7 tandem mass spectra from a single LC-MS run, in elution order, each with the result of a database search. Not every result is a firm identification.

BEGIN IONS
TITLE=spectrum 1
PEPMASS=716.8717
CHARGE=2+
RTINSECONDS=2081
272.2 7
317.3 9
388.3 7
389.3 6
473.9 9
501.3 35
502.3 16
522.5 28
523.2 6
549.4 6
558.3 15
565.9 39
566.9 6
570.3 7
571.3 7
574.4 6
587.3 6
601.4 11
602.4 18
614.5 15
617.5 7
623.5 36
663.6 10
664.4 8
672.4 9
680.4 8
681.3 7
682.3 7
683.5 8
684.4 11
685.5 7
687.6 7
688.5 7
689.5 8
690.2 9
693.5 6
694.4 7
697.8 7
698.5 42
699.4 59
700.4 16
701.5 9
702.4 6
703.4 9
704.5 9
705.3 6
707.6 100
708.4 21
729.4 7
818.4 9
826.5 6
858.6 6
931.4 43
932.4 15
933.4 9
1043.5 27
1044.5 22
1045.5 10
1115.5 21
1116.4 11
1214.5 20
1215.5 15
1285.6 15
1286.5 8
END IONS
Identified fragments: 317.3 is y3 +VAK, 388.3 is y4 +A, 501.3 is y5 +I, 703.4 is y7 +SD, 818.4 is y8 +D, 473.9 is y9^2+ +K, 1043.5 is y10 +P, 522.5 is y10^2+, 565.9 is y11^2+ +S, 623.5 is y12^2+ +D, 729.4 is b7, 931.4 is b9 +SD, 1115.5 is b11 +IA, 558.3 is b11^2+, 1214.5 is b12 +V, 1285.6 is b13 +A, 707.6 is parent-H2O^2+, 502.3 is y5 isotope, 932.4 is b9 isotope, 1116.4 is b11 isotope, 1215.5 is b12 isotope, 1286.5 is b13 isotope
Best match: SVDSPKDSDIAVAK isolated at M+1 (secure, 99%)
Matched intensity: 52%; Bond coverage: 11 of 13; Order not fixed by the main ion series: S1-V2, S8-D9

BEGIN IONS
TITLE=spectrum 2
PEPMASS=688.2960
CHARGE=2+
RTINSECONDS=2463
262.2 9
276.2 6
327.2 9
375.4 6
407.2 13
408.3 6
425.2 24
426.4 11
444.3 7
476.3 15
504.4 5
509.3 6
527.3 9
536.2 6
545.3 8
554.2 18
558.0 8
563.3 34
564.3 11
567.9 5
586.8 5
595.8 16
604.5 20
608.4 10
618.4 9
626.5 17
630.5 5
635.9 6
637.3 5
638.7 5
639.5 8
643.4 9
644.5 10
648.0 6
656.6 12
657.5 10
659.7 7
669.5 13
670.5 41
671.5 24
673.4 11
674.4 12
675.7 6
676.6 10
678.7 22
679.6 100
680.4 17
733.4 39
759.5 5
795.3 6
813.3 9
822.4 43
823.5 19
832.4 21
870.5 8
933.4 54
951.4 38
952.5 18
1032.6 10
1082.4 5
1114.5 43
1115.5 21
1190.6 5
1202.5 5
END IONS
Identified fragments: 276.2 is y2 +EK, 375.4 is y3 +V, 476.3 is y4 +T, 563.3 is y5 +S, 822.4 is y7 +MQ, 951.4 is y8 +E, 1114.5 is y9 +Y, 558.0 is y9^2+, 262.2 is b2 +C[Propionamide]S, 425.2 is b3 +Y, 554.2 is b4 +E, 813.3 is b6 +MQ, 545.3 is y5-H2O, 673.4 is y6-H2O, 674.4 is y6-NH3, 407.2 is b3-H2O, 536.2 is b4-H2O, 795.3 is b6-H2O, 1082.4 is b9-H2O, 679.6 is parent-H2O^2+, 564.3 is y5 isotope, 823.5 is y7 isotope, 952.5 is y8 isotope, 1115.5 is y9 isotope
Best match: C[Propionamide]SYEMQSTVEK (favoured, 70%)

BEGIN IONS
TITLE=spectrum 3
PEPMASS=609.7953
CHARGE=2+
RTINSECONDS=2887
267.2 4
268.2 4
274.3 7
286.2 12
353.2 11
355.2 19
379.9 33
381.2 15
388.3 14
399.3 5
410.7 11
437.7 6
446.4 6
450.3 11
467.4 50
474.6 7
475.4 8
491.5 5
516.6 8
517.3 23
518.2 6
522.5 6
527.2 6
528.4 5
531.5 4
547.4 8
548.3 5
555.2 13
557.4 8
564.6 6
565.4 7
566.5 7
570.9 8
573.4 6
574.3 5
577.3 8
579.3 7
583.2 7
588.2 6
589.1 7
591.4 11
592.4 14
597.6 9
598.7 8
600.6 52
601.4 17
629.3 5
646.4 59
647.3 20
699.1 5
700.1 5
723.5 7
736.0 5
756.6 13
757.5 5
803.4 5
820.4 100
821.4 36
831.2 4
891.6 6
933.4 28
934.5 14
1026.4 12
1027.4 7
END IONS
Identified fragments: 274.3 is y2 +VR, 388.3 is y3 +N, 517.3 is y4 +E, 646.4 is y5 +E, 820.4 is y6 +C[Propionamide], 410.7 is y6^2+, 933.4 is y7 +L, 467.4 is y7^2+, 286.2 is b3 +EGV, 399.3 is b4 +L, 573.4 is b5 +C[Propionamide], 629.3 is y5-NH3, 381.2 is b4-H2O, 555.2 is b5-H2O, 1026.4 is b9-H2O, 600.6 is parent-H2O^2+, 518.2 is y4 isotope, 647.3 is y5 isotope, 821.4 is y6 isotope, 934.5 is y7 isotope
Best match: EGVLC[Propionamide]EENVR (probable, 90%)
Precursor error: +4.1 ppm; Matched intensity: 58%; Bond coverage: 6 of 9; Order not fixed by the main ion series: E1-V3, V9-R10

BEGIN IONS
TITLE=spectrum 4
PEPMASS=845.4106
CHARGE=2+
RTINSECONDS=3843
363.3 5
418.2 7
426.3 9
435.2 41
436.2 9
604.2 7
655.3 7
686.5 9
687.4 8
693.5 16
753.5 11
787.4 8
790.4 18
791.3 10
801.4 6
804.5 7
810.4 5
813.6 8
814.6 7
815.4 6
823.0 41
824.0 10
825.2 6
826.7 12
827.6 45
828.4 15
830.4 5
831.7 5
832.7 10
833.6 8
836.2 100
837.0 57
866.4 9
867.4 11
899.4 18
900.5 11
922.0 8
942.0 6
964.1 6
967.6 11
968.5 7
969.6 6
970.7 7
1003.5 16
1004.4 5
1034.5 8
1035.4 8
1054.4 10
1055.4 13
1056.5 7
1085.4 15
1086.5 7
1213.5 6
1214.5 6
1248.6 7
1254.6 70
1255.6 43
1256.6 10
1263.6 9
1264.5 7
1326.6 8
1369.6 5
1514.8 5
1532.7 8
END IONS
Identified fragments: 363.3 is y3 +TSR, 686.5 is y6 +PLI, 1034.5 is y9 +TSC[Carbamidomethyl], 1254.6 is y11 +GY, 1369.6 is y12 +D, 1532.7 is y13 +Y, 435.2 is b3 +RYD, 655.3 is b5 +GY, 1003.5 is b8 +TSC[Carbamidomethyl], 1213.5 is b10 +PL, 1326.6 is b11 +I, 418.2 is b3-NH3, 825.2 is b7-H2O, 836.2 is parent-H2O^2+, 436.2 is b3 isotope, 1004.4 is b8 isotope, 1214.5 is b10 isotope, 1255.6 is y11 isotope
Best match: RYDGYTSC[Carbamidomethyl]PLITSR isolated at M+1 (secure, 99%)
Matched intensity: 40%; Bond coverage: 7 of 13; Order not fixed by the main ion series: G4-Y5, T6-C8, P9-L10, T12-R14

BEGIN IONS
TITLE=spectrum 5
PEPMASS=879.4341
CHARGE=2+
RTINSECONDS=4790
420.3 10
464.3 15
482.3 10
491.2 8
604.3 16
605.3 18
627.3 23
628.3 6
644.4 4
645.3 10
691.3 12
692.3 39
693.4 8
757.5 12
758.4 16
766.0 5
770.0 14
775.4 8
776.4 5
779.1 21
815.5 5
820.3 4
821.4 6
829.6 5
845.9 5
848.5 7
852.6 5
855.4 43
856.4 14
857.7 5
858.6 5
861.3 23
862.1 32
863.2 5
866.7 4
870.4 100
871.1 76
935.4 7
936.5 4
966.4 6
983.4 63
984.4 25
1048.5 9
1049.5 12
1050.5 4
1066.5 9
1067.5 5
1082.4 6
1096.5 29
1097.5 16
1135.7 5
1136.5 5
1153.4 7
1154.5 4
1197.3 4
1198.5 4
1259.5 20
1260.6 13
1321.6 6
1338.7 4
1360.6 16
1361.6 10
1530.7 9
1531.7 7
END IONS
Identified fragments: 420.3 is y3 +C[Propionamide]AR, 491.2 is y4 +A, 605.3 is y5 +N, 692.3 is y6 +S, 855.4 is y7 +Y, 983.4 is y8 +Q, 1096.5 is y9 +I, 1259.5 is y10 +Y, 1360.6 is y11 +T, 1530.7 is y13 +GL, 766.0 is y13^2+, 815.5 is y14^2+ +V, 775.4 is b7, 1066.5 is b9 +QY, 1153.4 is b10 +S, 1338.7 is b12 +NA, 966.4 is y8-NH3, 482.3 is b5-NH3, 644.4 is b6-H2O, 645.3 is b6-NH3, 758.4 is b7-NH3, 1048.5 is b9-H2O, 1049.5 is b9-NH3, 1135.7 is b10-H2O, 1136.5 is b10-NH3, 1321.6 is b12-NH3, 870.4 is parent-H2O^2+, 693.4 is y6 isotope, 776.4 is b7 isotope, 856.4 is y7 isotope, 984.4 is y8 isotope, 1050.5 is b9-NH3 isotope, 1067.5 is b9 isotope, 1097.5 is y9 isotope, 1154.5 is b10 isotope, 1260.6 is y10 isotope, 1361.6 is y11 isotope, 1531.7 is y13 isotope
Best match: QVGLTYIQYSNAC[Propionamide]AR (favoured, 70%)

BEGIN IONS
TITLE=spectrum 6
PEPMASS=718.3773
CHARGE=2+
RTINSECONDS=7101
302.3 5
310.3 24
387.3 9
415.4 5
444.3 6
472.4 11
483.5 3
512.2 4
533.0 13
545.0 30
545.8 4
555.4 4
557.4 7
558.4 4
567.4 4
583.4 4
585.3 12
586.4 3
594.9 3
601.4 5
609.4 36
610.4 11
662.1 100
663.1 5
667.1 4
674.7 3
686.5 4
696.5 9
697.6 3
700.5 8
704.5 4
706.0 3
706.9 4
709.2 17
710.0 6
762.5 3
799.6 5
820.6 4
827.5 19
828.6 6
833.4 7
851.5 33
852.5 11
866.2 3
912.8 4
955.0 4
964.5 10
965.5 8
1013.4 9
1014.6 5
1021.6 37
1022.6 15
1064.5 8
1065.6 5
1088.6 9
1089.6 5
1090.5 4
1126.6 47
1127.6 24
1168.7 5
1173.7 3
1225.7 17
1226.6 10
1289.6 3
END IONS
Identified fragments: -
Best match: no peptide assigned

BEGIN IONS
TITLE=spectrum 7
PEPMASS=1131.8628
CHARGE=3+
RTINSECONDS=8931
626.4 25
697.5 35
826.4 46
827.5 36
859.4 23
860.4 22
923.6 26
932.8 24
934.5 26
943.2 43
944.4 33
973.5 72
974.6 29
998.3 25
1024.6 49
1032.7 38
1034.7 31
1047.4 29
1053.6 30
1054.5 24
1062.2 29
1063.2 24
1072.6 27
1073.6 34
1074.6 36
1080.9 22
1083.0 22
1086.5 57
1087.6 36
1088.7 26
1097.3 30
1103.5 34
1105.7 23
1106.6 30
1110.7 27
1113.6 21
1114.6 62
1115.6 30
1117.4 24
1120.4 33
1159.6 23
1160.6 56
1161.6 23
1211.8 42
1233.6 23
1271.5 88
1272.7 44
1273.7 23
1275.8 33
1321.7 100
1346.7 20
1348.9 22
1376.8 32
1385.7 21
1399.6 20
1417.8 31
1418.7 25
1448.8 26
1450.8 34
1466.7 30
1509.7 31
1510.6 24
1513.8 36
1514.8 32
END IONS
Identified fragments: 626.4 is y5, 697.5 is y6 +A, 826.4 is y7 +E, 973.5 is y8 +F, 1086.5 is y9 +L, 1271.5 is y11 +GQ, 1399.6 is y12 +Q, 1513.8 is y13 +N, 943.2 is y18^2+, 1024.6 is y19^2+ +Y, 1034.7 is y28^3+, 859.4 is b7, 1233.6 is b10 +C[Propionamide]VT, 1346.7 is b11 +L, 1509.7 is b12 +Y, 998.3 is b18^2+, 1062.2 is b19^2+ +Q, 1114.6 is b9-H2O, 974.6 is y8 isotope, 1087.6 is y9 isotope, 1115.6 is b9-H2O isotope, 1272.7 is y11 isotope, 1510.6 is b12 isotope, 1514.8 is y13 isotope
Best match: YENKPNIC[Propionamide]VTLYGDGAANQGQLFEAYNMAK (outside chance, 35%)

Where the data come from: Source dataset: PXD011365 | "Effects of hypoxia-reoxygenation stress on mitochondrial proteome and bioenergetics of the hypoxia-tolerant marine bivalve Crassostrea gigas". The sample originates from Magallana gigas. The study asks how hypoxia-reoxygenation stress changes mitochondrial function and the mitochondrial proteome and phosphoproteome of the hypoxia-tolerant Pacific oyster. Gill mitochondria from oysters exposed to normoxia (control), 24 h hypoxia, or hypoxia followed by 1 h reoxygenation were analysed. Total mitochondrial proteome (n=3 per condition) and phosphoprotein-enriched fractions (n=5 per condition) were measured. The sample: material: gill mitochondria; extract: phosphoprotein-enriched mitochondrial proteins. Digestion enzyme: trypsin. The fragments were produced by CID. Fragment masses are of low resolution, good to about 0.5 m/z.